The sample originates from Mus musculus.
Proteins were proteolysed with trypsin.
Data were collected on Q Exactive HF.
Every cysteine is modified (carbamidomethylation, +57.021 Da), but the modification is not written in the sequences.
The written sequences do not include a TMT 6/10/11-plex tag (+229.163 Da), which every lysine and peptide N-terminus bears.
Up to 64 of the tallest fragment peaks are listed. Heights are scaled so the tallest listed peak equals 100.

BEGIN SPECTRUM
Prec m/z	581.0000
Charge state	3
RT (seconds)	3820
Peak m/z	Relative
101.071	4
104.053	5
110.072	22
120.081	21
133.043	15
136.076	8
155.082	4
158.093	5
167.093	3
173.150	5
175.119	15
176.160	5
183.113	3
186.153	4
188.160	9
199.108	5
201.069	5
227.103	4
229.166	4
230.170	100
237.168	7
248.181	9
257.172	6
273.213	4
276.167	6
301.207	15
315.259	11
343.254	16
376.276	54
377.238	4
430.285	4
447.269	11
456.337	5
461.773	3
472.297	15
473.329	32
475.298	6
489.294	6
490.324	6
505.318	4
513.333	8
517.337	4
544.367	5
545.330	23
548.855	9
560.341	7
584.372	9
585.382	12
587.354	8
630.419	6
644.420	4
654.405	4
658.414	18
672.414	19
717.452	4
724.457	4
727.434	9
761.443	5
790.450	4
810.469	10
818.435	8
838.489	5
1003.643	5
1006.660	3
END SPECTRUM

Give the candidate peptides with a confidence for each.
APFLCLPEAHK (confident, 99%)

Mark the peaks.
imm. H	110.072
imm. F	120.081
imm. C(cam)	133.043
cleaved tag	230.170
y2 2+	257.172
a1	273.213
b1	301.207
y1	376.276
y2	513.333
a3	517.337
b3	545.330
y3	584.372
a4	630.419
b4	658.414
y5	810.469

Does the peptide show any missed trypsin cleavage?
None.

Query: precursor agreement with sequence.
Calculation gives m/z 581.0006, hence an error of -1.0 ppm.

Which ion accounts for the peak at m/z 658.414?
The peak at m/z 658.414 belongs to b4, i.e. the first 4 residues (APFL), charge 1+.